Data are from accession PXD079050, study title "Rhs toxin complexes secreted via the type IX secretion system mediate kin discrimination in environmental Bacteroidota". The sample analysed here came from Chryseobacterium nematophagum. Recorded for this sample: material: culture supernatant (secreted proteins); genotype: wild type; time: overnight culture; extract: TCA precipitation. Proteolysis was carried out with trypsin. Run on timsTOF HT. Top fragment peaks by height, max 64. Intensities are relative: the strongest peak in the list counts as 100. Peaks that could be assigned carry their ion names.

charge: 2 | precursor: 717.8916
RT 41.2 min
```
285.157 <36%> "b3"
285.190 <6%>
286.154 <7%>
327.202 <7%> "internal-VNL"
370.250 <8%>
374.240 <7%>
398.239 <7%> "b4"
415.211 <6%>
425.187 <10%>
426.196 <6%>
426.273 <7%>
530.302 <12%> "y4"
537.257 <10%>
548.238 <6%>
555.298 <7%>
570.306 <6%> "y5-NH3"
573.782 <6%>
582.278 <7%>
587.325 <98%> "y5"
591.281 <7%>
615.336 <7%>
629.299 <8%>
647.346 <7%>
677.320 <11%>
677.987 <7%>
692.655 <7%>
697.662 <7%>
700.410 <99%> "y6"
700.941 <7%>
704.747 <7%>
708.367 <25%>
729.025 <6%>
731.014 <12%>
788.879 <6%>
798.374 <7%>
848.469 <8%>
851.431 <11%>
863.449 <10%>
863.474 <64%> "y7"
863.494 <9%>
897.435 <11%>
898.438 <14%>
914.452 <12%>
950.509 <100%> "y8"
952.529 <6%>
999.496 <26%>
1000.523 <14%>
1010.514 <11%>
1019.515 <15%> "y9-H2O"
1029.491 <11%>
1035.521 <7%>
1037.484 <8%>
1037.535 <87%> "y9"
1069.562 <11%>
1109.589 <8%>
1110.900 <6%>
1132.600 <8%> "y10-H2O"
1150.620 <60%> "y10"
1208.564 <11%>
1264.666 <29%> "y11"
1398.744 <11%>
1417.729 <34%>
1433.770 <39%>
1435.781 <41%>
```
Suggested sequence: AVNLSSYIGQNIR (secure)
Modified residues: none | Chemical formula: C62H103N19O20 | Theoretical neutral mass: 1433.7627 Da | Intensity explained: 54% | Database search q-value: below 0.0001 | Observed mass: 1433.769 Da | Order taken from the database: A1-V2, Q10-R13